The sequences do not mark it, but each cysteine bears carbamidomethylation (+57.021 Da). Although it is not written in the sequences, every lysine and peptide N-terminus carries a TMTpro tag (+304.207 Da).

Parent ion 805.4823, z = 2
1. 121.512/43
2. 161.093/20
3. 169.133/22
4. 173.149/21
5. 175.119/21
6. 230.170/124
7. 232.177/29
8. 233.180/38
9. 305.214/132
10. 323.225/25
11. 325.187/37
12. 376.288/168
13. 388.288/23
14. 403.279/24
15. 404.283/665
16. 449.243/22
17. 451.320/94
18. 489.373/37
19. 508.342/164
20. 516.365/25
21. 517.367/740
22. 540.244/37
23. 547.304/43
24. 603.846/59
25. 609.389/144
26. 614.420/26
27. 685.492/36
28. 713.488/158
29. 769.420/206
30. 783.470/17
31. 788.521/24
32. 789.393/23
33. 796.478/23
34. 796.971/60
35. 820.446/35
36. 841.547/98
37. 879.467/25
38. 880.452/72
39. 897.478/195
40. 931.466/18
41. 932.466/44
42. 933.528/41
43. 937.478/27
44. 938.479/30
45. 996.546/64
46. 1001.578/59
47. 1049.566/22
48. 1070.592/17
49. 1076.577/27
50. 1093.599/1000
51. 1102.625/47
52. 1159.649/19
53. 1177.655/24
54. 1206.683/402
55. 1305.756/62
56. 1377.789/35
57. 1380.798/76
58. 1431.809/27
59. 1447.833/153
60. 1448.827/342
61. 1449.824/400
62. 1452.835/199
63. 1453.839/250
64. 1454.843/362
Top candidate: VLPVQCTGK
Probability: 0.99
Competing matches: none close
Mods: only the fixed ones
Formula: C59[13C]14H126N14[15N]4O19S
Monoisotopic mass: 1608.9518 Da
Bonds covered: 8 of 8
Source protein: Sodium/potassium-transporting ATPase subunit beta-1 (Atp1b1, P14094)
Species: Mus musculus
Residues whose order the peaks leave open: none
Labelled peaks:
1. 121.512/43 unknown
2. 161.093/20 unknown
3. 169.133/22 unknown
4. 173.149/21 unknown
5. 175.119/21 unknown
6. 230.170/124 unknown
7. 232.177/29 unknown
8. 233.180/38 unknown
9. 305.214/132 whole tag
10. 323.225/25 unknown
11. 325.187/37 internal-PVQ
12. 376.288/168 a1
13. 388.288/23 unknown
14. 403.279/24 unknown
15. 404.283/665 b1
16. 449.243/22 y5 2+
17. 451.320/94 y1
18. 489.373/37 a2
19. 508.342/164 y2
20. 516.365/25 unknown
21. 517.367/740 b2
22. 540.244/37 unknown
23. 547.304/43 y7 2+
24. 603.846/59 y8 2+
25. 609.389/144 y3
26. 614.420/26 b3
27. 685.492/36 a4
28. 713.488/158 b4
29. 769.420/206 y4
30. 783.470/17 unknown
31. 788.521/24 unknown
32. 789.393/23 unknown
33. 796.478/23 precursor-H2O 2+
34. 796.971/60 precursor-NH3 2+
35. 820.446/35 unknown
36. 841.547/98 b5
37. 879.467/25 y5-H2O
38. 880.452/72 y5-NH3
39. 897.478/195 y5
40. 931.466/18 unknown
41. 932.466/44 unknown
42. 933.528/41 unknown
43. 937.478/27 unknown
44. 938.479/30 unknown
45. 996.546/64 y6
46. 1001.578/59 b6
47. 1049.566/22 unknown
48. 1070.592/17 unknown
49. 1076.577/27 y7-NH3
50. 1093.599/1000 y7
51. 1102.625/47 b7
52. 1159.649/19 b8
53. 1177.655/24 unknown
54. 1206.683/402 y8
55. 1305.756/62 unknown
56. 1377.789/35 unknown
57. 1380.798/76 unknown
58. 1431.809/27 unknown
59. 1447.833/153 unknown
60. 1448.827/342 unknown
61. 1449.824/400 unknown
62. 1452.835/199 unknown
63. 1453.839/250 unknown
64. 1454.843/362 unknown

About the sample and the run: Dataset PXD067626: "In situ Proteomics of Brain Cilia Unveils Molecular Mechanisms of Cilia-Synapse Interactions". The sample was prepared from Mus musculus. Experimental condition: extract: streptavidin-enriched biotinylated proteins; fraction: fraction 10. Enzyme used for proteolysis: trypsin. The method of fragmentation was HCD.